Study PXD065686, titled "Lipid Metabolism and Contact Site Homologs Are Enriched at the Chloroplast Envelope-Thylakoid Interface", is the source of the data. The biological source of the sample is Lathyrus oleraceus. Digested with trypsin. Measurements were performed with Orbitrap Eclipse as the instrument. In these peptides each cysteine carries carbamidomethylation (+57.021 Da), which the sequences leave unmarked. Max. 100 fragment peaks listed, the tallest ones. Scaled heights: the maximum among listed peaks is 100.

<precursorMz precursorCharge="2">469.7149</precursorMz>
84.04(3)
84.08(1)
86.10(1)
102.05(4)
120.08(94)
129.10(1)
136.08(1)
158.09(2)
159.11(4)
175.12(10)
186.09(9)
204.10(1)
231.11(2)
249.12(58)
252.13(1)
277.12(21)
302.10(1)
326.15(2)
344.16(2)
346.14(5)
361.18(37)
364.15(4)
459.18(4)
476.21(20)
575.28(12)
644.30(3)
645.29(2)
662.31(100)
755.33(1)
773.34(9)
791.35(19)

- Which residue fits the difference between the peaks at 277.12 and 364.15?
  That is a gap of 87.03, so it matches serine (S) (residue mass 87.03).

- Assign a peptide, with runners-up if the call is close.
  1) FESVDGER (prob. 99%)

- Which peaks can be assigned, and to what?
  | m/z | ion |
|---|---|
| 84.04 | imm(E-H2O) |
| 102.05 | imm(E) |
| 120.08 | imm(F) |
| 158.09 | y1-NH3 |
| 175.12 | y1 |
| 249.12 | a2 |
| 277.12 | b2 |
| 302.10 | internal-DGE |
| 344.16 | y3-NH3 |
| 346.14 | b3-H2O |
| 361.18 | y3 |
| 364.15 | b3 |
| 459.18 | y4-NH3 |
| 476.21 | y4 |
| 575.28 | y5 |
| 644.30 | y6-H2O |
| 645.29 | y6-NH3 |
| 662.31 | y6 |
| 773.34 | y7-H2O |
| 791.35 | y7 |

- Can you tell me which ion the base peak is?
  m/z 662.31 represents y6, namely the last 6 residues (SVDGER), charge 1+.

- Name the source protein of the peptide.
  Ftsh-like protease (ftsh11, Q6A167, Pisum sativum), residues 97 to 104.